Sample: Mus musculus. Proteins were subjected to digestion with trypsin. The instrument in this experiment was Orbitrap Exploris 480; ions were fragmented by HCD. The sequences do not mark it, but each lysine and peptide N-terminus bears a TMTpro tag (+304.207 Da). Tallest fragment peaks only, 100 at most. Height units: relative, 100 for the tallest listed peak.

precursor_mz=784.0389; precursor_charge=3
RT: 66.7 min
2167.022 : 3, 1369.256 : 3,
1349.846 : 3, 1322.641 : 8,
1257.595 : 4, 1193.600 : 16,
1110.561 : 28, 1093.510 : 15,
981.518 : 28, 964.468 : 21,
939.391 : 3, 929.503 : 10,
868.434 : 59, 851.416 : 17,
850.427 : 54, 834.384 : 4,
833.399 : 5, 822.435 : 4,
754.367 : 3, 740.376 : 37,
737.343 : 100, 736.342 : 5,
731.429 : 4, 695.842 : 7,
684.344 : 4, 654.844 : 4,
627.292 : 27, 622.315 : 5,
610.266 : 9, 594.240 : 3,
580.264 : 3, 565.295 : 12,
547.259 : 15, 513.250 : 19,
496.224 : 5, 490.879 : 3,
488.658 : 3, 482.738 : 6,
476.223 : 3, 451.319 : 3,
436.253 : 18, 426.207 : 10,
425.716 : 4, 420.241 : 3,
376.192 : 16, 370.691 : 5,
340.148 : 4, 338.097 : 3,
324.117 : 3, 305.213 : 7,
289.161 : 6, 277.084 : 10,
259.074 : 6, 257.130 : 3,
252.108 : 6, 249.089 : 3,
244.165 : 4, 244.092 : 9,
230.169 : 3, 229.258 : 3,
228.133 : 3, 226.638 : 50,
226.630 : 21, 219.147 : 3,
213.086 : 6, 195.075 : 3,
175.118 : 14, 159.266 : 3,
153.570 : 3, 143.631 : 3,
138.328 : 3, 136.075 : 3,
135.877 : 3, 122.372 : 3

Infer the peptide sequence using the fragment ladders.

Precursor m/z 784.0389 at 3+ works out to 2349.095 Da neutral mass.

y series, read from the C-terminus, beginning at water plus a proton (19.018):
y1 175.118: +156.100 = R
y2 289.161: +114.043 = N
y3 376.192: +87.031 = S
y4 513.250: +137.058 = H
y5 627.292: +114.042 = N
y6 740.376: +113.084 = L/I
y7 868.434: +128.058 = Q
y8 981.518: +113.084 = L/I
y9 1110.561: +129.043 = E
y10 1257.595: +147.034 = M(+15.99)
End of the y ladder to MH+: 1092.51 = residues left unassigned

With a proton (1.007) as the starting point, the b ladder from the N-terminus reads:
b1 436.253: +435.246 = M with the terminal +304.21
b2 565.295: +129.042 = E
b3 622.315: +57.020 = G
b4 737.343: +115.028 = D
b5 850.427: +113.084 = L/I
b6 964.468: +114.041 = N
b7 1093.510: +129.042 = E

So the match is MEGDLNEM(+15.99)EIQLNHSNR, and its mass works out to 2349.101 Da. These steps cannot tell L from I.

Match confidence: 0.99
Fragment annotation: {"175.118": "y1", "228.133": "int. LN", "244.092": "int. NE", "249.089": "int. EM(+15.99)-CO", "252.108": "int. NH", "257.130": "y4++", "259.074": "int. EM(+15.99)-H2O", "277.084": "int. EM(+15.99)", "289.161": "y2", "305.213": "tag ion", "370.691": "y6++", "376.192": "y3", "425.716": "y7-H2O++", "426.207": "y7-NH3++", "436.253": "b1", "496.224": "y4-NH3", "513.250": "y4", "565.295": "b2", "610.266": "y5-NH3", "622.315": "b3", "627.292": "y5", "737.343": "b4", "740.376": "y6", "822.435": "a5", "850.427": "b5", "851.416": "y7-NH3", "868.434": "y7", "964.468": "b6", "981.518": "y8", "1093.510": "b7", "1110.561": "y9", "1193.600": "y10-CH4SO", "1257.595": "y10", "1322.641": "y11-CH4SO"}